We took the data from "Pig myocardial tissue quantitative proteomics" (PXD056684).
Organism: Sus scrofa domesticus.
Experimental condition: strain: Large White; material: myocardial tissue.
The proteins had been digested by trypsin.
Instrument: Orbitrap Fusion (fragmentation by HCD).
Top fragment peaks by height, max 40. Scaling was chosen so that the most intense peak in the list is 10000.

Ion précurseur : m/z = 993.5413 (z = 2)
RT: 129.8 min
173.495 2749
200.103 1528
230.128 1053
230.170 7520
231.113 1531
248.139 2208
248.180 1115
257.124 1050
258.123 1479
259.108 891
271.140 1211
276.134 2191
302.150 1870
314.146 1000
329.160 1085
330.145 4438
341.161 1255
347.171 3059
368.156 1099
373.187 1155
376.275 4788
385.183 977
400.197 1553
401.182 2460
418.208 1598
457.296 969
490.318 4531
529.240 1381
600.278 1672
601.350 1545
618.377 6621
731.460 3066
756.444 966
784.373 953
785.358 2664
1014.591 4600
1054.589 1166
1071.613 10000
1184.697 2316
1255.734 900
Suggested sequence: QFAAQANAIGPWIQNK(+229.16)
How sure: 99%
Lower-ranked matches: none in contention
Formula: C88[13C]4H141N24[15N]O24 | Theoretical neutral mass: 1985.0686 Da | Mass error: -0.3 ppm | Intensity explained: 87% | Bond coverage: 11 of 15 | Species: Sus scrofa | Measured neutral mass: 1985.068 Da | Residues whose order the peaks leave open: Q1-F2, Q5-N7, P11-W12
Ions assigned: [(1071.613, "y7"), (230.170, "cleaved tag"), (618.377, "y3"), (376.275, "y1"), (1014.591, "y6"), (490.318, "y2"), (330.145, "b3-NH3"), (731.460, "y4"), (347.171, "b3"), (785.358, "b8-NH3"), (401.182, "b4-NH3"), (1184.697, "y8"), (248.139, "a2"), (276.134, "b2"), (600.278, "b6-NH3"), (418.208, "b4"), (400.197, "b4-H2O"), (601.350, "y3-NH3"), (200.103, "int(AQ)"), (258.123, "b2-H2O"), (529.240, "b5-NH3"), (341.161, "int(GPW)"), (271.140, "int(AAQ)"), (1054.589, "y7-NH3"), (329.160, "b3-H2O"), (257.124, "int(ANA)"), (314.146, "int(QAN)"), (385.183, "int(AQAN)"), (784.373, "b8-H2O"), (1255.734, "y9"), (259.108, "b2-NH3")]